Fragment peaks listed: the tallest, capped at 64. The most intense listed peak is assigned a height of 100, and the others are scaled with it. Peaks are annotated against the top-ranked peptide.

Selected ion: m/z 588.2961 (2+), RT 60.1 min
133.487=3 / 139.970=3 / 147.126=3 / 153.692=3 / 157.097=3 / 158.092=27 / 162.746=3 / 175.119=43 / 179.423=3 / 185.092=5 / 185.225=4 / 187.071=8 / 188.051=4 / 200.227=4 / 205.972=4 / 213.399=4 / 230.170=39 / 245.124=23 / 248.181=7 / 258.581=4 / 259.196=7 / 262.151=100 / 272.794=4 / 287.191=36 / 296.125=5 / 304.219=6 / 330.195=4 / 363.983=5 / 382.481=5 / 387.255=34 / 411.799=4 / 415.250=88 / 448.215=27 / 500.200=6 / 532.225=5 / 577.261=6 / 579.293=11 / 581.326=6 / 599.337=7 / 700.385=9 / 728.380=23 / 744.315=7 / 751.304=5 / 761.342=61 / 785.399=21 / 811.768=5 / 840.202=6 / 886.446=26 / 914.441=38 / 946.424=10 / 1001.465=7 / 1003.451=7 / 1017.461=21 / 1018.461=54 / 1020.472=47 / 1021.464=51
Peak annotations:
175.119 → y1+
262.151 → y2+
448.215 → y4+
577.261 → y5+
761.342 → y7+
287.191 → b1+
415.250 → b2+
599.337 → b4+
728.380 → b5+
785.399 → b6+
914.441 → b7+
1001.465 → b8+
158.092 → y1-NH3+
245.124 → y2-NH3+
744.315 → y7-NH3+
581.326 → b4-H2O+
259.196 → a1+
387.255 → a2+
700.385 → a5+
886.446 → a7+
579.293 → p-H2O++
157.097 → int PS-CO
185.092 → int PS
187.071 → int EG
500.200 → int PSEGE
230.170 → intact tag
Call: (+229.16)-GQPSEGESR (prob. 0.99)
Bond coverage: 7 of 8; Protein: Glutamine amidotransferase-like class 1 domain-containing protein 3, mitochondrial (GATD3, P0DPI2); Protein's organism: Homo sapiens; Observed mass: 1174.578 Da; Order not shown by the fragments: P3-S4

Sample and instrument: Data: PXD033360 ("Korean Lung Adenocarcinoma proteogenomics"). Source organism: Homo sapiens. Sample details: material: lung tissue; clinical group: never-smoker lung adenocarcinoma without EGFR or ALK alteration; extract: tryptic peptides, high-pH reversed-phase fraction, global proteome; fraction: 1. Proteolytic enzyme: trypsin. Run on Q Exactive, fragmented with HCD.